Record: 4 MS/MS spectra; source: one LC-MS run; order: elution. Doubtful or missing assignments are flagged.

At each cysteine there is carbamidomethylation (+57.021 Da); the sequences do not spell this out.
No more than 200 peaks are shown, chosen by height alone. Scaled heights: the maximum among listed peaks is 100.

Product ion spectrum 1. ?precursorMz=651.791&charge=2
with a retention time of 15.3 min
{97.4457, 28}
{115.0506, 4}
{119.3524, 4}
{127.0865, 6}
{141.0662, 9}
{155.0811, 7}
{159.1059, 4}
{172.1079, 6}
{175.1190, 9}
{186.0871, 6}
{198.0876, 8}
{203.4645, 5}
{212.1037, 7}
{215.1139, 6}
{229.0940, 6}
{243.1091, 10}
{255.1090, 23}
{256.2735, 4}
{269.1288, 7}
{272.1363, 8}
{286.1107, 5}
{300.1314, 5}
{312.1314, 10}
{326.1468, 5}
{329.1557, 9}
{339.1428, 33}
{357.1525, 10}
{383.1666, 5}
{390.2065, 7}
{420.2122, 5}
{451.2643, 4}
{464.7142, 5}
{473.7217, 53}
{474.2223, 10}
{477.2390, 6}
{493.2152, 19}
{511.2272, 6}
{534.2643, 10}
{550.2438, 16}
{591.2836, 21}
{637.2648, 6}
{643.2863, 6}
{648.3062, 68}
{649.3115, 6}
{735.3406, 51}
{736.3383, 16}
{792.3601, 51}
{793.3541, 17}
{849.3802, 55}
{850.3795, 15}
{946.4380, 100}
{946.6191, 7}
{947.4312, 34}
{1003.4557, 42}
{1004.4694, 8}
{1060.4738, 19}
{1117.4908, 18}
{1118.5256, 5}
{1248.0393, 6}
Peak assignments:
946.4380	y11
648.3062	y7
849.3802	y10
473.7217	y11++
735.3406	y8
792.3601	y9
1003.4557	y12
339.1428	b6-H2O
591.2836	y6
1060.4738	y13
493.2152	b8-H2O
1117.4908	y14
550.2438	b9-H2O
736.3383	y8 isotope
850.3795	y10 isotope
534.2643	y5
474.2223	y11++ isotope
243.1091	b4
357.1525	b6
175.1190	y1
329.1557	a6
272.1363	a5
212.1037	int. GGP
390.2065	y3
155.0811	int. GP
649.3115	y7 isotope
637.2648	b10-H2O
186.0871	b3
127.0865	int. GP-CO
643.2863	prec-NH3++
511.2272	b8
477.2390	y4
215.1139	a4
464.7142	y11-H2O++
300.1314	b5
115.0506	b2
First choice: GGAGGGPGGSGGGSSQR
Confidence: 99%
Next best: none found

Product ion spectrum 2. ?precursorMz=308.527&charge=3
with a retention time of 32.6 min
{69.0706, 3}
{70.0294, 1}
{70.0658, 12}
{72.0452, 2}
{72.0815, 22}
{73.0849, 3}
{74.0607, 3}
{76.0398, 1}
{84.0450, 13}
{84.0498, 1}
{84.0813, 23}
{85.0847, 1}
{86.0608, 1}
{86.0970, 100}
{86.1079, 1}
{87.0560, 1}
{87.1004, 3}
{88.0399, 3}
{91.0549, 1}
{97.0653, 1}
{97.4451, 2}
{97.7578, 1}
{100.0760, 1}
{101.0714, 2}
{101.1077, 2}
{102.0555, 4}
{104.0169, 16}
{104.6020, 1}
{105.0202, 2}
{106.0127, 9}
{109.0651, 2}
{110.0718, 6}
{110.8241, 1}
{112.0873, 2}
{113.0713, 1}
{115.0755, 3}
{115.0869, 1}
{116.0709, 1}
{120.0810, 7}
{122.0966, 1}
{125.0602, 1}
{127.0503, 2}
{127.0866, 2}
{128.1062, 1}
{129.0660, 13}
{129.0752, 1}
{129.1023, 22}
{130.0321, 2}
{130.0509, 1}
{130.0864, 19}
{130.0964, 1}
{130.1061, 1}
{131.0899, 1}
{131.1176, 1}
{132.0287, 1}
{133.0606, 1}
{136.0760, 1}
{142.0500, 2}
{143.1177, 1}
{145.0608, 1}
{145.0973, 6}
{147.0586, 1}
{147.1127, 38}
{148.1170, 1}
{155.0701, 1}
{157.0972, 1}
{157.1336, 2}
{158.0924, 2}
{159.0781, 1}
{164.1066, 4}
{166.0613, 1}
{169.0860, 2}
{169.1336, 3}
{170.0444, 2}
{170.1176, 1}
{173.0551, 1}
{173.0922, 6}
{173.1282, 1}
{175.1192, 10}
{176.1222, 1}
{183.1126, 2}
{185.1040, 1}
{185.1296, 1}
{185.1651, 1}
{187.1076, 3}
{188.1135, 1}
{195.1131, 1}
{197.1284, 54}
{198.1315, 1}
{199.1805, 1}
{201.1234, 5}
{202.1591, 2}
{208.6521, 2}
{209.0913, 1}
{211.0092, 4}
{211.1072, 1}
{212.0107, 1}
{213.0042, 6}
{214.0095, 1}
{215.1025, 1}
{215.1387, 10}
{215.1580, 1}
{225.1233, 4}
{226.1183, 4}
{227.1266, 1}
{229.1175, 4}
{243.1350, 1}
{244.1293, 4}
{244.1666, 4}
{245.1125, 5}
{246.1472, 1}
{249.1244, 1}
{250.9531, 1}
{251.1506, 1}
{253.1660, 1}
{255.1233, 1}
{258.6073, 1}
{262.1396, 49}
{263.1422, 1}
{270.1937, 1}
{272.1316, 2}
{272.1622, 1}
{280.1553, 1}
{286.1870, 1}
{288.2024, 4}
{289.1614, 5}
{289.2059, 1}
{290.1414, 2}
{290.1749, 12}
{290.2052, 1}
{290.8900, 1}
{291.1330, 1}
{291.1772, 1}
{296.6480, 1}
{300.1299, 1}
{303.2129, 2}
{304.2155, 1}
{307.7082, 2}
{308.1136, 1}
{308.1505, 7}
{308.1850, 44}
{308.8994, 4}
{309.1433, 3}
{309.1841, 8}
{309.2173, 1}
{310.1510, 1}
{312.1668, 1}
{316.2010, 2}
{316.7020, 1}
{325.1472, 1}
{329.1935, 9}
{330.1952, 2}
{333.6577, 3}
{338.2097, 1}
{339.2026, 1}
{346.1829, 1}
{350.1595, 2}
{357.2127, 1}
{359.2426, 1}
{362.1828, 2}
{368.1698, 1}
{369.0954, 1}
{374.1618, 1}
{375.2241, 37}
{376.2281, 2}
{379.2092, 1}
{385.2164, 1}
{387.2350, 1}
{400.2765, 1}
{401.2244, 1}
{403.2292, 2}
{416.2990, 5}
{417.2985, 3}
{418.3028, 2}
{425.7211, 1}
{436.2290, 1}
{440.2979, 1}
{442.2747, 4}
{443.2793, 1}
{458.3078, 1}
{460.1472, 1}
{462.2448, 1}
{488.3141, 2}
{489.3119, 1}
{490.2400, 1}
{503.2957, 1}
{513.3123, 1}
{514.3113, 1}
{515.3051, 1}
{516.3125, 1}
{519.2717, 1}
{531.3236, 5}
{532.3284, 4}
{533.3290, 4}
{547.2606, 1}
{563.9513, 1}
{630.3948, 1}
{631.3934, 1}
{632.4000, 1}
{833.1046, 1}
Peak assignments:
86.0970	Imm-L/I
197.1284	b2
147.1127	y1
375.2241	y3
84.0813	Imm-K-NH3
72.0815	Imm-V
129.1023	y1-H2O
130.0864	y1-NH3
70.0658	Imm-P
531.3236	y4
201.1234	int. DL-CO
229.1175	int. DL
74.0607	y1++
88.0399	Imm-D
169.1336	a2
73.0849	Imm-V isotope
87.1004	Imm-L/I isotope
112.0873	Imm-R-NH3
101.1077	Imm-K
376.2281	y3 isotope
188.1135	y3++
198.1315	b2 isotope
85.0847	Imm-K-NH3 isotope
513.3123	y4-H2O
357.2127	y3-H2O
131.0899	y1-NH3 isotope
148.1170	y1 isotope
385.2164	int. RDL
First choice: VPVPRDLK
Confidence: 80%
Next best: none of these (prob. 20%)

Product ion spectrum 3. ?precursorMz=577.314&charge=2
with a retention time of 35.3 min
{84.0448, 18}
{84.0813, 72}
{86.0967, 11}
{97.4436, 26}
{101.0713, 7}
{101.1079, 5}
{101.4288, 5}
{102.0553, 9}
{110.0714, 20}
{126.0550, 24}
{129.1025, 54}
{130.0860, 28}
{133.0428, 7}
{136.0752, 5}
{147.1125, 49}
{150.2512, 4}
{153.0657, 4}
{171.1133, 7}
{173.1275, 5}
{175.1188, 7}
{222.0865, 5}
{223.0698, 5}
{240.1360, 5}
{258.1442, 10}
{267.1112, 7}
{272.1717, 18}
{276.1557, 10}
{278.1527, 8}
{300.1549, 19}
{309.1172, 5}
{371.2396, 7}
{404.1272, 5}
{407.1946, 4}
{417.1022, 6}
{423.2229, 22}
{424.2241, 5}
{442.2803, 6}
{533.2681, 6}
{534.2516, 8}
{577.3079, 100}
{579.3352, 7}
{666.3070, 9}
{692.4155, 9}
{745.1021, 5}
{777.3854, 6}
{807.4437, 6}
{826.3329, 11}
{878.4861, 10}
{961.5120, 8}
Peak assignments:
577.3079	prec++
84.0813	Imm-K-NH3
110.0714	Imm-H
272.1717	y2
86.0967	Imm-L/I
878.4861	y8
692.4155	y6
371.2396	y3
175.1188	y1
579.3352	y5
807.4437	y7
442.2803	y4
101.1079	a1
First choice: KM(ox)ADLHAVPR
Confidence: 99%
Next best: none found

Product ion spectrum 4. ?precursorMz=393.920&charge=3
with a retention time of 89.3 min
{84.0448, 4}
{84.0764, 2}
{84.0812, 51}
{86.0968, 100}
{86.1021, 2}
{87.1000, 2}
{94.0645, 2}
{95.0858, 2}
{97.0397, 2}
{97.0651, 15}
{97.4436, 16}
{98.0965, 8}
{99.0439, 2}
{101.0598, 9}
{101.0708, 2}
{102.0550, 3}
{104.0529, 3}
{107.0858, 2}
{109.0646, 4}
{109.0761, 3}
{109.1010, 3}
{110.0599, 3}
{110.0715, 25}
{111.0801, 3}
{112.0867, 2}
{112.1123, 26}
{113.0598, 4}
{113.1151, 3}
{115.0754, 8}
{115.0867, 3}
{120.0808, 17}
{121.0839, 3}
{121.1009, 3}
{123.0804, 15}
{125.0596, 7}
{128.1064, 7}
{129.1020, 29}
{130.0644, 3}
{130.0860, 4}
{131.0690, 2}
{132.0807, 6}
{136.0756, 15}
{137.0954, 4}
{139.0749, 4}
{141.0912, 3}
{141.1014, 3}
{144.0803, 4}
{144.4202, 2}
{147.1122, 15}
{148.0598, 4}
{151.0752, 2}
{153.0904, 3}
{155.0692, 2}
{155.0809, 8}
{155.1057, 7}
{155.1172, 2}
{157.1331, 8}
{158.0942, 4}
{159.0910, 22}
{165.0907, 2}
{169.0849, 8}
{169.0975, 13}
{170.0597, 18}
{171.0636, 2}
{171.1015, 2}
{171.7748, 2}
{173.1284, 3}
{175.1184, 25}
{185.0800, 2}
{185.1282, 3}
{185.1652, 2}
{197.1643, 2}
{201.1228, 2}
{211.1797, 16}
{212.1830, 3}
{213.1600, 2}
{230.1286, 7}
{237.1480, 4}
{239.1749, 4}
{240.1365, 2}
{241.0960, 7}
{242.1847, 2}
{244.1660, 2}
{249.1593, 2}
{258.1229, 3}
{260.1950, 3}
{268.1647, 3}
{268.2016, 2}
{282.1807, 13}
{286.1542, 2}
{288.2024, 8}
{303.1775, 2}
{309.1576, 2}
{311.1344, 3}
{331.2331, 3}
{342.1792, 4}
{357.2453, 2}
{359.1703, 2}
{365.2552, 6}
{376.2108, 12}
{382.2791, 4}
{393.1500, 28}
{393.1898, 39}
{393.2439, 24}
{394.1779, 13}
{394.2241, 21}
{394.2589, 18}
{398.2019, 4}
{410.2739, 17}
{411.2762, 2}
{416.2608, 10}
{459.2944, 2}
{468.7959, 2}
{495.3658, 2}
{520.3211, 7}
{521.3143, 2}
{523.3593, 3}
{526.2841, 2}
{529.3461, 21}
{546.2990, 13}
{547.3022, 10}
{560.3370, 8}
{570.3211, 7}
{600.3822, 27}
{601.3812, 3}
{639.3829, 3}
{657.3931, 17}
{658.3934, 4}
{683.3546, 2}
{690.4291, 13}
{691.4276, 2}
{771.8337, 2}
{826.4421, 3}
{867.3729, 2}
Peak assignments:
86.0968	Imm-L/I
84.0812	Imm-K-NH3
129.1020	y1-H2O
657.3931	y6
410.2739	b4
147.1122	y1
282.1807	int. LPA
416.2608	b8-H2O++
560.3370	y5
658.3934	y6 isotope
382.2791	a4
84.0448	Imm-Q-NH3
398.2019	int. PTQA
130.0860	y1-NH3
639.3829	y6-H2O
260.1950	y2
523.3593	b5
331.2331	y3
459.2944	y4
242.1847	b2
87.1000	Imm-L/I isotope
101.0708	Imm-Q
411.2762	b4 isotope
495.3658	a5
First choice: KLPALPTQALK
Confidence: 99%
Next best: none found

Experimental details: Sample: Mus musculus. Sample details: material: whole brain lysate immunoprecipitate; treatment: control IgG IP; extract: gel plug in-gel tryptic digest. The peptides result from digestion with trypsin. Instrument and fragmentation method: Q Exactive Plus, HCD.